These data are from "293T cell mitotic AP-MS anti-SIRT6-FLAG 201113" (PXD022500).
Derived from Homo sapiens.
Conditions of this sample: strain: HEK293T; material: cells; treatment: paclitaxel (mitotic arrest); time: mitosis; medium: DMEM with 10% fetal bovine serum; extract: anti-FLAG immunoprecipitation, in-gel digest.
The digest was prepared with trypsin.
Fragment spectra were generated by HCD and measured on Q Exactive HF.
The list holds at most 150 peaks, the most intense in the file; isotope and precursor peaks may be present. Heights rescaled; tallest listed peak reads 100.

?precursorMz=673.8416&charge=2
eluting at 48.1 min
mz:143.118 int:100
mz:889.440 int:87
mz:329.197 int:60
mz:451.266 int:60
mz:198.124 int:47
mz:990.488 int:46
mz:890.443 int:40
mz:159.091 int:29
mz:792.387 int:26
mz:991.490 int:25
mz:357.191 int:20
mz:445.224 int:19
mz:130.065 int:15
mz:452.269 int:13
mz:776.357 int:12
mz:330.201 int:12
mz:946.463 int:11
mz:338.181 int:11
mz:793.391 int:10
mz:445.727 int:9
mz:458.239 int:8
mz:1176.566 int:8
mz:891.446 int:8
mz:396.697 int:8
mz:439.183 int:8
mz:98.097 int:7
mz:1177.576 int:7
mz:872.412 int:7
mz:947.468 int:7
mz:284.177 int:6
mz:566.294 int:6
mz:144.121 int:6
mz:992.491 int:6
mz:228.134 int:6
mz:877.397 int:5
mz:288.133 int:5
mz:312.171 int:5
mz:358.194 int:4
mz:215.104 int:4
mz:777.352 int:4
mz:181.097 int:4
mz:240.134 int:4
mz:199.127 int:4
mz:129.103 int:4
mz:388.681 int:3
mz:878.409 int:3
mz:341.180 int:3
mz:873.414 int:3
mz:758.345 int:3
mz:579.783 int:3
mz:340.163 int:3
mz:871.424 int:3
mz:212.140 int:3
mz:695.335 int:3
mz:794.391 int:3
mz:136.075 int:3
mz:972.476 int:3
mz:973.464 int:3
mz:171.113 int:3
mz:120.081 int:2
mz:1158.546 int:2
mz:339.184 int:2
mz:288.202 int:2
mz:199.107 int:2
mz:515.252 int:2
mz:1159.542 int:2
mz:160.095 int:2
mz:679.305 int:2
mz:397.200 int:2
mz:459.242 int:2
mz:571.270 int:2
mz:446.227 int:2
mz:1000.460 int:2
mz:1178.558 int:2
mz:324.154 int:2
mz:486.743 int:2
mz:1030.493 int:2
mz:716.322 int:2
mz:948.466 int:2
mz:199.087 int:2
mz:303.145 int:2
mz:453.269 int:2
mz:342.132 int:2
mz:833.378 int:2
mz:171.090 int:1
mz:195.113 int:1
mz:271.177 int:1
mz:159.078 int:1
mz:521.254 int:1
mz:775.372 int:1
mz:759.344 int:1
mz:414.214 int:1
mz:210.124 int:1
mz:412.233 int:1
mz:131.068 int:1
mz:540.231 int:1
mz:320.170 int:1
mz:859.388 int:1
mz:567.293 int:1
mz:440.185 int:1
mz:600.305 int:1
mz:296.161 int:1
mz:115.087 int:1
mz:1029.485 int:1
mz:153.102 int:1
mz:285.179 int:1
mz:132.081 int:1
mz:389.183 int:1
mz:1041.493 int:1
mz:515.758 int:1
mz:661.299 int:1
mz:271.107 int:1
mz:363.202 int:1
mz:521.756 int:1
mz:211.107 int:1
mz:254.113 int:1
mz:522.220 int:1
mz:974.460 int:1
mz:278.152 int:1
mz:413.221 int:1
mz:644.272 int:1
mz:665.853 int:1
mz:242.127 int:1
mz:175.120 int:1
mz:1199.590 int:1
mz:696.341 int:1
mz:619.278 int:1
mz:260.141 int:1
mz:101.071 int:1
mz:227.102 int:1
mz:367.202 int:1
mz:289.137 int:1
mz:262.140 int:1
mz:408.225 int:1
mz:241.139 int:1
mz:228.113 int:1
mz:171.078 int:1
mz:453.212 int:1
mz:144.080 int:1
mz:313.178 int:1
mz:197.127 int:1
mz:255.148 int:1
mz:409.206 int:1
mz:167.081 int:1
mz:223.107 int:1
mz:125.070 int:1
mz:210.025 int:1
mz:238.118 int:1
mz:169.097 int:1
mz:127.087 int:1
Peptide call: [+57.0215]-LWTPPEDYRL (good, 85%)
Molecular formula: C63H91N15O18
Calculated mass: 1345.6667 Da
Error: +1.5 ppm
Matched intensity: 75%
Cleavages seen: 8 of 9
Taxon: Homo sapiens
Peak labels: 143.12 (a1), 889.44 (y7), 329.20 (a2), 451.27 (y3), 990.49 (y8), 890.44 (y7 iso1), 159.09 (W immonium), 792.39 (y6), 991.49 (y8 iso1), 357.19 (b2), 445.22 (y7^2), 452.27 (y3 iso1), 330.20 (a2 iso1), 793.39 (y6 iso1), 445.73 (y7^2 iso1), 458.24 (b3), 1176.57 (y9), 891.45 (y7 iso2), 396.70 (y6^2), 439.18 (internal PPED), 1177.58 (y9 iso1), 872.41 (y7-NH3), 566.29 (y4), 144.12 (a1 iso1), 992.49 (y8 iso2), 288.13 (internal WT), 358.19 (b2 iso1), 181.10 (internal TP-H2O), 873.41 (y7-NH3 iso1), 758.35 (internal PPEDYR), 579.78 (y9-H2O^2), 871.42 (y7-H2O), 695.34 (y5), 794.39 (y6 iso2), 136.08 (Y immonium), 972.48 (y8-H2O), 973.46 (y8-NH3), 171.11 (b1), 1158.55 (y9-H2O), 288.20 (y2), 199.11 (internal TP), 1159.54 (y9-H2O iso1), 160.10 (W immonium iso1), 397.20 (y6^2 iso1), 459.24 (b3 iso1), 446.23 (y7^2 iso2), 324.15 (internal PPE), 486.74 (y8-H2O^2), 453.27 (y3 iso2), 342.13 (internal PED), 195.11 (internal PP), 271.18 (y2-NH3), 759.34 (internal PPEDYR iso1), 320.17 (internal YR), 567.29 (y4 iso1), 440.19 (internal PPED iso1), 296.16 (internal TPP), 974.46 (y8-NH3 iso1), 696.34 (y5 iso1), 260.14 (internal WT-CO), 227.10 (internal PE), 289.14 (internal WT iso1)